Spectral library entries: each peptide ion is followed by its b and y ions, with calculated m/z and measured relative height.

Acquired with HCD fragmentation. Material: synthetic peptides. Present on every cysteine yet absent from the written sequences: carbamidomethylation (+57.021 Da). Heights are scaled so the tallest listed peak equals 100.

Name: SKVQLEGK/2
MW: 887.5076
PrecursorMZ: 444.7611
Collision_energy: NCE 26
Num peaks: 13
147.113 6 y1
204.134 39 y2
216.134 53 b2
315.203 19 b3
333.177 12 y3
337.198 1 y6(2+)
401.245 21 y7(2+)
443.261 4 b4
446.261 23 y4
574.320 31 y5
673.388 100 y6
685.388 7 b6
742.409 2 b7

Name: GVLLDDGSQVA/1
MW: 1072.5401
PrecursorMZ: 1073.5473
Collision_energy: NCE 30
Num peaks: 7
270.181 100 b3
317.182 24 y3
498.292 49 b5
613.319 39 b6
670.341 27 b7
885.431 64 b9
984.500 26 b10

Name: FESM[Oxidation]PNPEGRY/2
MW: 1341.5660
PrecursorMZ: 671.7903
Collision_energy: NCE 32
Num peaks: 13
277.118 18 b2
364.150 14 b3
395.204 10 y3
416.701 9 y7(2+)
490.219 3 y8(2+)
511.186 5 b4
524.246 2 y4
621.299 31 y5
735.342 6 y6
832.395 100 y7
979.430 3 y8
1066.462 13 y9
1195.505 1 y10

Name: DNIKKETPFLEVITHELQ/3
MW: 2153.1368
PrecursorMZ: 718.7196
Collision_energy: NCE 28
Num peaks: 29
147.076 100 y1
230.077 33 b2
260.160 24 y2
343.161 10 b3
370.701 3 y6(2+)
389.203 3 y3
463.751 3 b8(2+)
526.262 7 y4
537.285 10 b9(2+)
541.298 3 y9(2+)
593.827 18 b10(2+)
627.310 21 y5
658.348 28 b11(2+)
663.359 7 y11(2+)
707.882 22 b12(2+)
728.394 3 b6
740.394 28 y6
764.424 4 b13(2+)
829.441 15 b7
839.462 33 y7
883.478 7 b15(2+)
906.499 7 y15(2+)
926.494 6 b8
947.999 31 b16(2+)
968.505 25 y8
1004.541 45 b17(2+)
1073.563 9 b9
1081.589 10 y9
1186.647 4 b10

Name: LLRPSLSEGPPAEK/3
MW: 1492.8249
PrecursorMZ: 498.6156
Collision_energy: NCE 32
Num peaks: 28
147.113 7 y1
222.626 2 y4(2+)
227.175 6 b2
271.153 24 y5(2+)
276.155 7 y2
284.184 4 b5(2+)
299.663 8 y6(2+)
340.726 6 b6(2+)
347.193 11 y3
383.277 16 b3
384.242 11 b7(2+)
407.701 1 y8(2+)
444.245 54 y4
448.764 5 b8(2+)
477.274 5 b9(2+)
541.298 66 y5
567.361 51 b5
574.327 1 b11(2+)
598.320 100 y6
634.336 21 y12(2+)
680.445 66 b6
690.878 18 y13(2+)
727.362 35 y7
767.477 32 b7
814.394 30 y8
896.520 15 b8
953.541 16 b9
1111.563 2 y11

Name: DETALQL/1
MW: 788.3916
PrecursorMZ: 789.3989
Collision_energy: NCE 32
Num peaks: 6
245.077 64 b2
260.160 40 y2
346.124 88 b3
373.245 21 y3
417.162 100 b4
530.246 33 b5

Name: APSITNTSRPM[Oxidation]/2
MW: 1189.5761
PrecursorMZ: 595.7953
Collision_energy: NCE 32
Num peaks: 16
166.053 9 y1
169.097 25 b2
256.129 36 b3
263.106 16 y2
369.213 8 b4
411.692 2 y7(2+)
419.207 4 y3
470.261 4 b5
506.239 19 y4
560.277 45 y10(2+)
607.287 22 y5
721.330 42 y6
822.377 100 y7
928.485 4 b9
935.461 25 y8
1022.494 48 y9

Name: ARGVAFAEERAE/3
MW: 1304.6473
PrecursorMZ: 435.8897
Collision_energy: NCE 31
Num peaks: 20
188.103 2 y3(2+)
228.146 4 b2
285.167 2 b3
301.674 4 b6(2+)
337.193 3 b7(2+)
352.664 1 y6(2+)
375.199 70 y3
384.235 12 b4
426.198 1 y7(2+)
455.272 88 b5
504.241 100 y4
539.762 17 y10(2+)
602.341 98 b6
617.812 6 y11(2+)
633.284 85 y5
673.378 44 b7
704.321 42 y6
802.421 13 b8
851.389 3 y7
931.463 1 b9

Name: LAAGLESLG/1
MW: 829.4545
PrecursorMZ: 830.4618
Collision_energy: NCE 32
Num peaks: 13
185.128 25 b2
189.123 10 y2
256.166 15 b3
276.155 7 y3
313.187 100 b4
405.198 6 y4
426.271 36 b5
518.282 3 y5
555.314 21 b6
642.346 22 b7
646.341 5 y7
717.378 2 y8
755.430 3 b8

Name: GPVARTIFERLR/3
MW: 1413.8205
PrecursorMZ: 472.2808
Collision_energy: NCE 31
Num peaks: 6
155.081 67 b2
175.119 67 y1
222.656 33 y3(2+)
564.320 33 b10(2+)
573.347 100 y4
630.880 33 y10(2+)

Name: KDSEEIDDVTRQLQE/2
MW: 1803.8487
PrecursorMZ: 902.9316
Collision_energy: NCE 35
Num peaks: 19
244.129 43 b2
276.119 10 y2
331.161 21 b3
460.204 8 b4
589.246 25 b5
673.363 19 y5
702.330 15 b6
708.834 17 b12(2+)
765.376 15 b13(2+)
774.410 32 y6
817.357 14 b7
829.405 24 b14(2+)
873.479 67 y7
932.384 15 b8
988.506 57 y8
1103.533 100 y9
1216.617 51 y10
1345.659 19 y11
1561.734 18 y13

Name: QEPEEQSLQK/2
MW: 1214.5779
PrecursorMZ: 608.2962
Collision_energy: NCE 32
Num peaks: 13
147.113 9 y1
258.108 22 b2
275.171 6 y2
355.161 1 b3
388.255 3 y3
475.287 12 y4
479.746 81 y8(2+)
484.204 7 b4
603.346 10 y5
732.389 22 y6
861.431 15 y7
958.484 100 y8
1087.527 1 y9

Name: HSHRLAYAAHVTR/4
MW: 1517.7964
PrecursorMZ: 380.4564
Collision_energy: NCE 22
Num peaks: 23
175.119 7 y1
225.098 11 b2
256.651 42 y4(2+)
259.633 3 b4(2+)
276.167 34 y2
292.169 2 y5(2+)
351.693 5 b6(2+)
375.235 93 y3
382.197 48 b10(3+)
386.556 2 y10(3+)
409.219 6 y7(2+)
415.220 2 b11(3+)
432.242 34 y11(3+)
433.225 14 b7(2+)
444.738 2 y8(2+)
461.253 97 y12(3+)
468.744 51 b8(2+)
504.262 100 b9(2+)
512.294 18 y4
572.792 14 b10(2+)
583.331 7 y5
654.368 2 y6
1007.517 3 b9